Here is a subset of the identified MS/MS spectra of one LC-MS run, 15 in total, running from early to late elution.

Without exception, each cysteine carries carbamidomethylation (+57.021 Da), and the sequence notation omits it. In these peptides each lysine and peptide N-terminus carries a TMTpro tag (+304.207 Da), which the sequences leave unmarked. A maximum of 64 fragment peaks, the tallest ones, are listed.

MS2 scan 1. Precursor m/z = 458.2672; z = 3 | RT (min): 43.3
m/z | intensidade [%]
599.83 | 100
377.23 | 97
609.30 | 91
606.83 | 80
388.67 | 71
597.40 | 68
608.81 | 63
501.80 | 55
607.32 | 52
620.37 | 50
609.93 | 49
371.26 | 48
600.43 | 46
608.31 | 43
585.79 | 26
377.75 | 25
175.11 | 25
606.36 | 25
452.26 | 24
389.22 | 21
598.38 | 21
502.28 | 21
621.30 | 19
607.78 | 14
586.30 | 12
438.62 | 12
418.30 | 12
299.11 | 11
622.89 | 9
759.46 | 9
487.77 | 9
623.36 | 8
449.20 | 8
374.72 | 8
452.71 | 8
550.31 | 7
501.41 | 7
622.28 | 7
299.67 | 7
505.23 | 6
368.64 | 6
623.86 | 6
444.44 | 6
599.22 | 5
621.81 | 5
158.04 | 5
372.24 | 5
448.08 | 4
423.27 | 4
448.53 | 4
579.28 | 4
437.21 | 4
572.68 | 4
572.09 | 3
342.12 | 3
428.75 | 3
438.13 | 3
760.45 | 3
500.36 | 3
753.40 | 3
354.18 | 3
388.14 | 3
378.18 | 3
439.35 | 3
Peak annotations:
175.11: y1
371.26: y3
500.36: y4
597.40: y5
299.11: y5++
753.40: y6
377.23: y6++
418.30: b1
505.23: b2
620.37: b3
388.67: b4++
501.80: b6++
550.31: b7++
599.83: b8++
354.18: y3-NH3
452.26: precursor-H2O+++
372.24: y3 isotope
598.38: y5 isotope
621.30: b3 isotope
Plausible peptides:
- LSDRPEPVR (prob. 0.99)
PTMs: only the fixed ones | Bonds covered: 8 of 8 | From protein: Siderophore biosynthesis non-ribosomal peptide synthetase modules, Bacillibactin synthetase component F (KY5_0303c, A0A291Q0R2) | Position in protein: 211-219 | Neutral mass: 1371.780 Da

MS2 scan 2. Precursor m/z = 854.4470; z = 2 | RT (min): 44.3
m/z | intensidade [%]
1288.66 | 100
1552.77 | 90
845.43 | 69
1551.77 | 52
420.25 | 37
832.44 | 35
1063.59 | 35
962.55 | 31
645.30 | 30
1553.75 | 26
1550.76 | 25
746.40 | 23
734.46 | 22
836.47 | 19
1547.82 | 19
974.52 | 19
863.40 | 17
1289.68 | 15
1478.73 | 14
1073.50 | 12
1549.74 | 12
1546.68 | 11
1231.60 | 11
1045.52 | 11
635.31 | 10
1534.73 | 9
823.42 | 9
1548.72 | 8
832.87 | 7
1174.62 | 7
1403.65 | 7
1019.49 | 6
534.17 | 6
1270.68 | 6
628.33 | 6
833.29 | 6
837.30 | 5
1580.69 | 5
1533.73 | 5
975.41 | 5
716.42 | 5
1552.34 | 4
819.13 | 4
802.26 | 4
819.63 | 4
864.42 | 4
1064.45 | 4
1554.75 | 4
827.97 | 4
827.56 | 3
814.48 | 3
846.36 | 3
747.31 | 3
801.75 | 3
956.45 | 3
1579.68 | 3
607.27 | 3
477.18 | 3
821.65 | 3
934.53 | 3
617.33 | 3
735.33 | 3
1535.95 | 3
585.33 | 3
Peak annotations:
645.30: y7
746.40: y8
974.52: y10
1073.50: y11
1174.62: y12
1231.60: y13
1288.66: y14
420.25: b1
477.18: b2
534.17: b3
635.31: b4
734.46: b5
863.40: b6
962.55: b7
1063.59: b8
1533.73: b14
628.33: y7-NH3
827.56: y9-H2O
956.45: y10-H2O
1270.68: y14-H2O
617.33: b4-H2O
716.42: b5-H2O
1045.52: b8-H2O
934.53: a7
735.33: b5 isotope
747.31: y8 isotope
864.42: b6 isotope
975.41: y10 isotope
1064.45: b8 isotope
1289.68: y14 isotope
Plausible peptides:
- DGGTVEVTPTSAGGR (prob. 0.99)
PTMs: only the fixed ones | Bonds covered: 9 of 14 | Neutral mass: 1706.879 Da

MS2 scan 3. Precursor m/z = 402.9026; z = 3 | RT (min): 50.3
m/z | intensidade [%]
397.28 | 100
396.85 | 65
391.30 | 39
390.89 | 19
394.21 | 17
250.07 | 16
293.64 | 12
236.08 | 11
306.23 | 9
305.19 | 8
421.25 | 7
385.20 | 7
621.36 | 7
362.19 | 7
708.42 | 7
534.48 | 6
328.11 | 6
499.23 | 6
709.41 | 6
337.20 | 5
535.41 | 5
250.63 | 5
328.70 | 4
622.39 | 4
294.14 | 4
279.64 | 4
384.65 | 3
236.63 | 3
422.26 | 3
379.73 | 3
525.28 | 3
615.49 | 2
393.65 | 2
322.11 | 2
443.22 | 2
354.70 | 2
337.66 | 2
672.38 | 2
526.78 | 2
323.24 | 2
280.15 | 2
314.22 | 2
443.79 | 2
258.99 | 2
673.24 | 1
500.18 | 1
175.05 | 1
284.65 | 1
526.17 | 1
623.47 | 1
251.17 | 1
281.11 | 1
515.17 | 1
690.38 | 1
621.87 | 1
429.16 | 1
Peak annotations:
421.25: y3
534.48: y4
621.36: y5
708.42: y6
362.19: b1
499.23: b2
250.07: b2++
293.64: b3++
337.20: b4++
394.21: b5++
305.19: y2-NH3
397.28: precursor-H2O+++
500.18: b2 isotope
Plausible peptides:
- GHSSLVFR (prob. 0.99)
PTMs: only the fixed ones | Bonds covered: 5 of 7 | From protein: Anthranilate phosphoribosyltransferase (trpD, A0A291Q5S6) | Position in protein: 225-232 | Neutral mass: 1205.686 Da

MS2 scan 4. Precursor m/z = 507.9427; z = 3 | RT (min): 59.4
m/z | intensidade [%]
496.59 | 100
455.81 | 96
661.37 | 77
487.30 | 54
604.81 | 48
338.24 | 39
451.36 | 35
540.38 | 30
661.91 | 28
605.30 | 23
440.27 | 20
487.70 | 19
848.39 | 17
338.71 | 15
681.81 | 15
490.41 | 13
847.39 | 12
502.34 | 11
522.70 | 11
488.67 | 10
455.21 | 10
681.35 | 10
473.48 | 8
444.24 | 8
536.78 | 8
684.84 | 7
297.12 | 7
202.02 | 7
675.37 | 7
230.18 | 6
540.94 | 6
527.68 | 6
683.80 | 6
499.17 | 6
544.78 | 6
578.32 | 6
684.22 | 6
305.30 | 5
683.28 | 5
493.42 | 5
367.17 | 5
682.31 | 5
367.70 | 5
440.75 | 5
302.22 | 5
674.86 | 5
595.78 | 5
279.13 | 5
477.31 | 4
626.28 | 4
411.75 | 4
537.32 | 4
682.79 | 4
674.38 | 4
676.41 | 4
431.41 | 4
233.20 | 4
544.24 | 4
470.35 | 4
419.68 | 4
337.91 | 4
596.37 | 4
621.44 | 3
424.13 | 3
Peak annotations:
338.24: y2
621.44: y4
847.39: y6
675.37: b3
338.71: b3++
451.36: b5++
674.38: b8++
502.34: precursor-H2O+++
Plausible peptides:
- VRDPEWPYR (prob. 0.90)
PTMs: only the fixed ones | Bonds covered: 4 of 8 | From protein: Uncharacterized protein (KY5_0716, A0A291Q2N8) | Position in protein: 718-726 | Neutral mass: 1520.806 Da

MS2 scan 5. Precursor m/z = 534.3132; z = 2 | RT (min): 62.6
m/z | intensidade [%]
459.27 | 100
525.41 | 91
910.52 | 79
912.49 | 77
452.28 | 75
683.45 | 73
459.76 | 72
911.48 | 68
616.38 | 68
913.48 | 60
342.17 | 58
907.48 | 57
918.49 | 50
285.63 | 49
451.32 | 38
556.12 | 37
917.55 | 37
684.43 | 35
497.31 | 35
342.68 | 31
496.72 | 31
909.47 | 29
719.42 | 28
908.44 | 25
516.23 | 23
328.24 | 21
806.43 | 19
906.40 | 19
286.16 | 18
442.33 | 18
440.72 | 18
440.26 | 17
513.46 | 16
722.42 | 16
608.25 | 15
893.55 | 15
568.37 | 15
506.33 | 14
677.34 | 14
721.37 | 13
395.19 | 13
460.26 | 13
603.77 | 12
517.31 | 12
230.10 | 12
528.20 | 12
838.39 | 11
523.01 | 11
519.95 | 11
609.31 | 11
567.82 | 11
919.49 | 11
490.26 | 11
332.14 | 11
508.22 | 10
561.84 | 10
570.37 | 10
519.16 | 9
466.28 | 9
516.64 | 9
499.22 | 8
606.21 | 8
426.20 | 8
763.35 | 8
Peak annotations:
519.16: y5
616.38: y6
452.28: b1
606.21: b3
719.42: b4
806.43: b5
893.55: b6
332.14: y3-NH3
525.41: precursor-H2O++
Plausible peptides:
- FPGISSR (prob. 0.90)
PTMs: only the fixed ones | Bonds covered: 6 of 6 | From protein: Zn-dependent protease with chaperone function (KY5_2704, A0A291Q7X8) | Position in protein: 25-31 | Neutral mass: 1066.612 Da

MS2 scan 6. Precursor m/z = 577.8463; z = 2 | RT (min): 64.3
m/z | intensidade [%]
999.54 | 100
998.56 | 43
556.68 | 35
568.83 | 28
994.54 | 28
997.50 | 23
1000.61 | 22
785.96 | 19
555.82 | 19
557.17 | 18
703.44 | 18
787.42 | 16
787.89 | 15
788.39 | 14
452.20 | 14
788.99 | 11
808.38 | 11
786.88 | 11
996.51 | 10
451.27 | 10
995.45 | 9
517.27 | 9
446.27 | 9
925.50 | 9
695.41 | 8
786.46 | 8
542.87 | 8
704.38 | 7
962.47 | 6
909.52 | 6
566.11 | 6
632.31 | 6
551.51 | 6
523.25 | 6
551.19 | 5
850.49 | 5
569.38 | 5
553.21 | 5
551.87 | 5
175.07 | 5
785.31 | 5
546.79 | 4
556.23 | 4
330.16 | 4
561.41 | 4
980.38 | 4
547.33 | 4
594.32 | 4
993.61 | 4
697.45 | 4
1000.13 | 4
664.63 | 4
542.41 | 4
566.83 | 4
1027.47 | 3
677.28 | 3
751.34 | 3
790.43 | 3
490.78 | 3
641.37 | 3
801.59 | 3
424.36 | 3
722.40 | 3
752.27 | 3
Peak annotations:
175.07: y1
561.41: y5
632.31: y6
703.44: y7
452.20: b1
523.25: b2
594.32: b3
695.41: b4
808.38: b5
909.52: b6
980.38: b7
330.16: y3-NH3
677.28: b4-H2O
790.43: b5-H2O
962.47: b7-H2O
424.36: a1
568.83: precursor-H2O++
704.38: y7 isotope
Plausible peptides:
- FAATLTAR (prob. 0.99)
PTMs: only the fixed ones | Bonds covered: 7 of 7 | From protein: Aminotransferase, DegT family (KY5_6967c, A0A291QKK9) | Position in protein: 583-590 | Neutral mass: 1153.678 Da

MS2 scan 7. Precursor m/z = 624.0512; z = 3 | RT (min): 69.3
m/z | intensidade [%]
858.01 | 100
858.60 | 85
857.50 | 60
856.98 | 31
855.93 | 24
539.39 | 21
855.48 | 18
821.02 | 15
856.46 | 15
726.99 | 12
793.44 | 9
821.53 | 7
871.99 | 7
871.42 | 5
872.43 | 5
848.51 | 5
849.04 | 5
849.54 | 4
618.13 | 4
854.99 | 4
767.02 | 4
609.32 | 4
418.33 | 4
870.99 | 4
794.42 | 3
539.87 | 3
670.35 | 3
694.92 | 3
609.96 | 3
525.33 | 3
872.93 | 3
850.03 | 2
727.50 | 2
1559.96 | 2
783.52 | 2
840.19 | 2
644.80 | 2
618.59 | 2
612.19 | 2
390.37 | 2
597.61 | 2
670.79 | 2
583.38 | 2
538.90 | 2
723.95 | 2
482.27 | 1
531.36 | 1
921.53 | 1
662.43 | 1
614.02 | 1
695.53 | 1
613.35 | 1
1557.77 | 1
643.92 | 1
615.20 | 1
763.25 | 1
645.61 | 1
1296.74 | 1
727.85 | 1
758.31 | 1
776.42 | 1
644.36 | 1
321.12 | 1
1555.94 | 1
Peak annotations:
793.44: y7
670.35: y9++
726.99: y10++
418.33: b1
539.39: b4++
694.92: b7++
767.02: b9++
848.51: b10++
618.13: precursor-H2O+++
794.42: y7 isotope
Plausible peptides:
- LLNKPLTGSYR (prob. 0.90)
PTMs: only the fixed ones | Bonds covered: 6 of 10 | From protein: Flavin reductase (KY5_4774c, A0A291QDU5) | Position in protein: 160-170 | Neutral mass: 1869.132 Da

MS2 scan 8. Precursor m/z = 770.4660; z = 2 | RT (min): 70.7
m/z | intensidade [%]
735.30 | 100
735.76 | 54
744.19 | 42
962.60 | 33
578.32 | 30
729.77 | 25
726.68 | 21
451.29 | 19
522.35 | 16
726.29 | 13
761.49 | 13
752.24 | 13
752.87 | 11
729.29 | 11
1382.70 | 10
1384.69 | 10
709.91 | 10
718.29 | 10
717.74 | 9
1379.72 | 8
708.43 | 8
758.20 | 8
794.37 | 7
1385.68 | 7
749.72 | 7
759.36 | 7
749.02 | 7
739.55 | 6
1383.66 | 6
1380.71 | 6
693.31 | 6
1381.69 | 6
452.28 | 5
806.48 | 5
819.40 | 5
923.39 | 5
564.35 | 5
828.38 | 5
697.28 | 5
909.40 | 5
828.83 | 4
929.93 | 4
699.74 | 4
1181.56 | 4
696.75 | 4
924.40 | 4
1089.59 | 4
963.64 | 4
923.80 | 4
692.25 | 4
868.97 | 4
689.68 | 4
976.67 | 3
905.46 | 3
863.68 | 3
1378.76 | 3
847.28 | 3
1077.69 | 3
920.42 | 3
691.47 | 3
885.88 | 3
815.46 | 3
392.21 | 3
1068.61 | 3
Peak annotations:
451.29: y1
564.35: y2
693.31: y3
806.48: y4
905.46: y5
962.60: y6
1077.69: y7
392.21: b1
578.32: b3
847.28: b6
976.67: b7
1089.59: b8
761.49: precursor-H2O++
452.28: y1 isotope
963.64: y6 isotope
Plausible peptides:
- SADGVLELK (prob. 0.90)
PTMs: only the fixed ones | Bonds covered: 8 of 8 | From protein: Proline--tRNA ligase (proS, A0A291QGY0) | Position in protein: 535-543 | Neutral mass: 1538.917 Da

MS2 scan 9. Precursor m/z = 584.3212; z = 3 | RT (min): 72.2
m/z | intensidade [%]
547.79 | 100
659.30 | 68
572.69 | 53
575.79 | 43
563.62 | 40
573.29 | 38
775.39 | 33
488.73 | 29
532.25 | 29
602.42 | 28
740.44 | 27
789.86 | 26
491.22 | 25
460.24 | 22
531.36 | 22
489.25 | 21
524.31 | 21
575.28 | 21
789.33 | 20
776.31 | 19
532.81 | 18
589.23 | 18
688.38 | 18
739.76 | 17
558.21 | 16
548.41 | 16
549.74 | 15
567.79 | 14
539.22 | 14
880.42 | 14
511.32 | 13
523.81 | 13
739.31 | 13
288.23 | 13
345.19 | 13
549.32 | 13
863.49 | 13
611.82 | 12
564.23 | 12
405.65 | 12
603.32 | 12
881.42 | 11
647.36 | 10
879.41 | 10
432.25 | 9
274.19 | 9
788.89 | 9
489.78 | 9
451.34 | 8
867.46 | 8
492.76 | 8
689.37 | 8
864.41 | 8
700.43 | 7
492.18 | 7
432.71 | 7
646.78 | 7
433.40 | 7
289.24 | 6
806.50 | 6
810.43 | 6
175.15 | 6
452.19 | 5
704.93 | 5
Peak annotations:
175.15: y1
274.19: y2
345.19: y3
460.24: y4
589.23: y5
688.38: y6
775.39: y7
491.22: b2
806.50: b5
863.49: b6
488.73: b7++
532.25: b8++
739.31: b12++
788.89: b13++
572.69: b9-H2O++
492.18: b2 isotope
689.37: y6 isotope
776.31: y7 isotope
864.41: b6 isotope
Plausible peptides:
- SVTVDGLSVEDAVR (prob. 0.99)
PTMs: only the fixed ones | Bonds covered: 10 of 13 | From protein: N-acetylglucosamine-6-phosphate deacetylase (KY5_3681, A0A291QAH9) | Position in protein: 316-329 | Neutral mass: 1749.942 Da

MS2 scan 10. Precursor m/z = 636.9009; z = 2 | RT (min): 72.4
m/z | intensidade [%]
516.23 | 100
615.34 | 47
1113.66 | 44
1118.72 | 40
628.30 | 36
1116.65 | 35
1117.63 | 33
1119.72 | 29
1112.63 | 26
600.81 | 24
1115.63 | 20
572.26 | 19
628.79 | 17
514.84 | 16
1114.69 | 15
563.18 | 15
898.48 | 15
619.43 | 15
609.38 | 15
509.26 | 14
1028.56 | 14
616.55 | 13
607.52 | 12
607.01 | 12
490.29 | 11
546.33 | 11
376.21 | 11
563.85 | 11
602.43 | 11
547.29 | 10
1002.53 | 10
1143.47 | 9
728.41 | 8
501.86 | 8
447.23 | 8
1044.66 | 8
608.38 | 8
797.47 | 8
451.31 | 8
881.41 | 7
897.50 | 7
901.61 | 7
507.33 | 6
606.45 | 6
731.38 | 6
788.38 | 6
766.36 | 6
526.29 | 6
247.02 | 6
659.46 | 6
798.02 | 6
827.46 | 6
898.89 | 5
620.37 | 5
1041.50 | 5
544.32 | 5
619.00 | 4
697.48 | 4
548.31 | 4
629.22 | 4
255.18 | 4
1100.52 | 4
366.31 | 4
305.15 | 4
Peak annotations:
897.50: y9
376.21: b1
447.23: b2
546.33: b3
659.46: b4
255.18: y2-NH3
526.29: y5-NH3
628.30: precursor-H2O++
Plausible peptides:
- AAVLAGLTPR (prob. 0.90)
PTMs: only the fixed ones | Bonds covered: 4 of 9 | From protein: Isopenicillin N-epimerase (KY5_0714, A0A291Q2A3) | Position in protein: 175-184 | Neutral mass: 1271.787 Da

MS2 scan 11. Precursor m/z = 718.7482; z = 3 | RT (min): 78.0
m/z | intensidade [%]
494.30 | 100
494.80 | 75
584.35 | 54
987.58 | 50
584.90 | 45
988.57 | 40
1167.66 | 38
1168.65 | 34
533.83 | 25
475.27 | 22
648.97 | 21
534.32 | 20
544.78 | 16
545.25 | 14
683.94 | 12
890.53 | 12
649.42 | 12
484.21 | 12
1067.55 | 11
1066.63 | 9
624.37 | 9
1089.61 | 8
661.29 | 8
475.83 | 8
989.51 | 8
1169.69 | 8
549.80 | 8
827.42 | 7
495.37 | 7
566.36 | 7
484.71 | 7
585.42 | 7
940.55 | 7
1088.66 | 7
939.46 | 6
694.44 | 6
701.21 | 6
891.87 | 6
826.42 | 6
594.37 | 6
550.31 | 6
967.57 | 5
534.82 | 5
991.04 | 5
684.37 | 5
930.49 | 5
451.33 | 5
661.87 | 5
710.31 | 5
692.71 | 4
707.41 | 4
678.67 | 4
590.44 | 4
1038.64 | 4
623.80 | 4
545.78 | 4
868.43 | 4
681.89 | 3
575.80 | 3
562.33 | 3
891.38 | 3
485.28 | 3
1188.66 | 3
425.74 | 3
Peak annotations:
451.33: y1
566.36: y2
890.53: y5
987.58: y6
494.30: y6++
1088.66: y7
544.78: y7++
594.37: y8++
868.43: b5
967.57: b6
1066.63: b7
533.83: b7++
1167.66: b8
584.35: b8++
891.38: y5 isotope
1168.65: b8 isotope
Plausible peptides:
- SVEFTVVTPPVQDK (prob. 0.99)
PTMs: only the fixed ones | Bonds covered: 7 of 13 | From protein: Glycosyl hydrolase (KY5_7052c, A0A291QJS6) | Position in protein: 332-345 | Neutral mass: 2153.223 Da

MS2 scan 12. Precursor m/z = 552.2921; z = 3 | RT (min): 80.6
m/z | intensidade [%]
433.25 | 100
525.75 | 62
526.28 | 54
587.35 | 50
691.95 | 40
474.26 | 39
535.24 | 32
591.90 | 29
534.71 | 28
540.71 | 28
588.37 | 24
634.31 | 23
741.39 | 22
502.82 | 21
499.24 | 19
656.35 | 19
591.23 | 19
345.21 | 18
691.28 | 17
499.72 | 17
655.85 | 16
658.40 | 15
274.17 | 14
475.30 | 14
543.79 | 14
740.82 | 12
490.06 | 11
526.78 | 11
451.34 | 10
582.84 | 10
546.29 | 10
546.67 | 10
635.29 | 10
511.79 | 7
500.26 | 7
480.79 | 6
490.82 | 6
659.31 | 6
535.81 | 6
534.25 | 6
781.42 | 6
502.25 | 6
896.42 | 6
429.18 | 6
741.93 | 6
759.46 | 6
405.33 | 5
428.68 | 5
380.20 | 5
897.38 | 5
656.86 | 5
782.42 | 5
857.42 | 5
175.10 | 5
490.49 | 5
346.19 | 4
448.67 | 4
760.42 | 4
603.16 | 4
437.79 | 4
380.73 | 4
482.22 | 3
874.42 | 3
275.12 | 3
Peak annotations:
175.10: y1
274.17: y2
345.21: y3
474.26: y4
587.35: y5
658.40: y6
759.46: y7
380.20: y7++
874.42: y8
437.79: y8++
634.31: b3
781.42: b4
896.42: b5
499.24: b6++
535.24: b7++
591.23: b8++
655.85: b9++
691.28: b10++
740.82: b11++
857.42: y8-NH3
525.75: b7-H2O++
546.29: precursor-H2O+++
475.30: y4 isotope
588.37: y5 isotope
635.29: b3 isotope
659.31: y6 isotope
Plausible peptides:
- DVDFDTALEAVR (prob. 0.99)
PTMs: only the fixed ones | Bonds covered: 9 of 11 | From protein: glycogen phosphorylase (KY5_5584, A0A291QG66) | Position in protein: 309-320 | Neutral mass: 1653.854 Da

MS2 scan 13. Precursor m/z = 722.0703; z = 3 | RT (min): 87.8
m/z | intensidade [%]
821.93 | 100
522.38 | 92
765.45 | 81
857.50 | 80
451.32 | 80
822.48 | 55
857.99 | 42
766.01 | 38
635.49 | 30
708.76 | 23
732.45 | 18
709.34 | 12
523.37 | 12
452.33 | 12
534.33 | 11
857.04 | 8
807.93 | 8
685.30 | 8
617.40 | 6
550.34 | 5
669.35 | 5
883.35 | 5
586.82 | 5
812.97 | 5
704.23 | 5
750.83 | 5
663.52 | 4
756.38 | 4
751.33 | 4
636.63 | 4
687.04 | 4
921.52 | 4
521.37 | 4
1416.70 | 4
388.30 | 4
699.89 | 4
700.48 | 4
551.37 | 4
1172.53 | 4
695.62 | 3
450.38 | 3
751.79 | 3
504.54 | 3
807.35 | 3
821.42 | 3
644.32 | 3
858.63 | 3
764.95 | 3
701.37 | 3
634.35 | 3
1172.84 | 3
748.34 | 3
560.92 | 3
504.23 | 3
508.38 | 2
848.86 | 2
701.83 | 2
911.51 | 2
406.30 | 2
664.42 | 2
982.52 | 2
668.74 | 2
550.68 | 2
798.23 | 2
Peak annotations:
451.32: y1
522.38: y2
635.49: y3
406.30: b1
534.33: b3
732.45: b5
586.82: b9++
644.32: b10++
1416.70: b11
708.76: b11++
765.45: b12++
821.93: b13++
857.50: b14++
699.89: b11-H2O++
812.97: b13-H2O++
452.33: y1 isotope
523.37: y2 isotope
636.63: y3 isotope
Plausible peptides:
- TGAPTPDDLDELLAK (prob. 0.99)
PTMs: only the fixed ones | Bonds covered: 9 of 14 | From protein: cAMP-binding proteins-catabolite gene activator and regulatory subunit of cAMP-dependent protein kinase (KY5_2744, A0A291Q809) | Position in protein: 306-320 | Neutral mass: 2163.189 Da

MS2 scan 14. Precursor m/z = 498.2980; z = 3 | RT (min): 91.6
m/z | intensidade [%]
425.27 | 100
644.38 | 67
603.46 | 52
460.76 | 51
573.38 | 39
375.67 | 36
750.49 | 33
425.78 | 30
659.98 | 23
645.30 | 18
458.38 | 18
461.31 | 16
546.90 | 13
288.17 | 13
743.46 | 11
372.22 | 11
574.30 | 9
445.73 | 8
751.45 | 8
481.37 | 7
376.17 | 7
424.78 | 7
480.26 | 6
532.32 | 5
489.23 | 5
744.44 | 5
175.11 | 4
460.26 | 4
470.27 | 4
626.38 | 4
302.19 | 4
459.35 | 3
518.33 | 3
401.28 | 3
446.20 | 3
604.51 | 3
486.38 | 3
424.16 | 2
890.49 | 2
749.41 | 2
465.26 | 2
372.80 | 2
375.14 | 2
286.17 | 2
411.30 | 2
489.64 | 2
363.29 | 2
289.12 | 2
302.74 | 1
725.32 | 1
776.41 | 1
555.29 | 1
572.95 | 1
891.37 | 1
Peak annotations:
175.11: y1
288.17: y2
401.28: y3
458.38: y4
573.38: y5
644.38: y6
743.46: y7
372.22: y7++
890.49: y8
445.73: y8++
481.37: y9++
461.31: b2
532.32: b3
750.49: b5
425.27: b6++
460.76: b7++
518.33: b8++
546.90: b9++
659.98: b11++
626.38: y6-H2O
603.46: b10++ or b4
459.35: y4 isotope
574.30: y5 isotope
645.30: y6 isotope
744.44: y7 isotope
751.45: b5 isotope
891.37: y8 isotope
Plausible peptides:
- GVAAFVADGLIR (prob. 0.99)
PTMs: only the fixed ones | Bonds covered: 10 of 11 | From protein: Putative 4-hydroxy-4-methyl-2-oxoglutarate aldolase (KY5_8069c, A0A291QNE8) | Position in protein: 96-107 | Neutral mass: 1491.872 Da

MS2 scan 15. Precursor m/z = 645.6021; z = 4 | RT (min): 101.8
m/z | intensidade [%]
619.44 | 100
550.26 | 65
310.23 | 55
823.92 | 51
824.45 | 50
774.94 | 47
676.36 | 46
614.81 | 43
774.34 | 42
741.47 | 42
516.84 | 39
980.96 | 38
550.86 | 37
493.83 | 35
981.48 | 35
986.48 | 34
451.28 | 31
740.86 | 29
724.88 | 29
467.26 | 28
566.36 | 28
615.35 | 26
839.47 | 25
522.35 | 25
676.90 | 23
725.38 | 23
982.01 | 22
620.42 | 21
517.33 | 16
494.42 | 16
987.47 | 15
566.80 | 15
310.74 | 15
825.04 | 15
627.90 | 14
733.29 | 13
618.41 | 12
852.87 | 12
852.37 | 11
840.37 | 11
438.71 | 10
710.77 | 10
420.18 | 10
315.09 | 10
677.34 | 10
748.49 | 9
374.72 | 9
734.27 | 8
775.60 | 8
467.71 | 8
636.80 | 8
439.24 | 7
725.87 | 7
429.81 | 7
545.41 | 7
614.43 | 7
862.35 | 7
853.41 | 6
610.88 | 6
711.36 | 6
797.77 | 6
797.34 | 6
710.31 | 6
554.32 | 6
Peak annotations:
451.28: y1
522.35: y2
619.44: y3
310.23: y3++
748.49: y4
374.72: y4++
438.71: y5++
467.26: y6++
516.84: y7++
566.36: y8++
676.36: y10++
740.86: y11++
797.34: y12++
710.31: b3
839.47: b4
986.48: b5
724.88: b9++
774.34: b10++
823.92: b11++
852.37: b12++
980.96: b14++
620.42: y3 isotope
840.37: b4 isotope
987.47: b5 isotope
Plausible peptides:
- EIYEFLEGYVVGQEPAK (prob. 0.99)
PTMs: only the fixed ones | Bonds covered: 13 of 16 | From protein: ATP-dependent Clp protease ATP-binding subunit ClpX (clpX, A0A291Q880) | Position in protein: 66-82 | Neutral mass: 2578.379 Da

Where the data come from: Biological source: Streptomyces formicae. Sample details: material: whole-cell biomass; medium: SFM agar; time: 5 days growth. Protein cleavage by trypsin. MS2 spectra: CID, acquired on Orbitrap Eclipse. Fragment tolerance: 0.5 m/z.